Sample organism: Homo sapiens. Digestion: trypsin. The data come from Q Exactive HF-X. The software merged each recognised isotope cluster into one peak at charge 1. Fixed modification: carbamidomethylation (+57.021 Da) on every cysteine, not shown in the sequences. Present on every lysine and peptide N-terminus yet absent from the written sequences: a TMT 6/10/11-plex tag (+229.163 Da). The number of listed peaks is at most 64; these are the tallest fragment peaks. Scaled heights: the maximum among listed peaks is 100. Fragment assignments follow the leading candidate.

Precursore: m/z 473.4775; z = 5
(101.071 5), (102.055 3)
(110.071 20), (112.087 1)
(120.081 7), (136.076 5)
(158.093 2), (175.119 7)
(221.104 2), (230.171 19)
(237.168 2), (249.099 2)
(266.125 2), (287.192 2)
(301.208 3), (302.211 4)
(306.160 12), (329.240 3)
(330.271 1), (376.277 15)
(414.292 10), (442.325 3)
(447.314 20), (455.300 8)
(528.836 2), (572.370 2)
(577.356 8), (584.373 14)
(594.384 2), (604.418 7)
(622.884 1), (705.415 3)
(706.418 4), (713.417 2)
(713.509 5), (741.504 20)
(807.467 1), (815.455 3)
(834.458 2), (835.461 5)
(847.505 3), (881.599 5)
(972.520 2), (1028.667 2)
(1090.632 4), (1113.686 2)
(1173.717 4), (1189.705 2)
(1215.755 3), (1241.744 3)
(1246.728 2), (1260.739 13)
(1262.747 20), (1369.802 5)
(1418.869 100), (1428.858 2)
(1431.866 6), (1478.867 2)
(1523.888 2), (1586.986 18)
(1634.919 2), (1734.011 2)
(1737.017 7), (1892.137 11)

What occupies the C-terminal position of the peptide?
It is lysine (K).

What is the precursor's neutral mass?
Result 2362.351 Da; calc: (m/z − 1.00728) × 5.

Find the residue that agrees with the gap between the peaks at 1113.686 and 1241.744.
With a residue mass of 128.059, glutamine (Q) matches the gap of 128.058.

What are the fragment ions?
110.071 (immonium H); 741.504 (b3); 230.171 (cleaved tag); 376.277 (y1); 455.300 (b5++); 120.081 (immonium F); 1369.802 (b9); 101.071 (immonium Q); 713.509 (a3); 1241.744 (b8); 1634.919 (b11); 1113.686 (b7); 237.168 (y2++); 287.192 (b1); 528.836 (b6++)

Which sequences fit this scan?
GPKPAFGQQHQQQPK
Estimated confidence: 0.99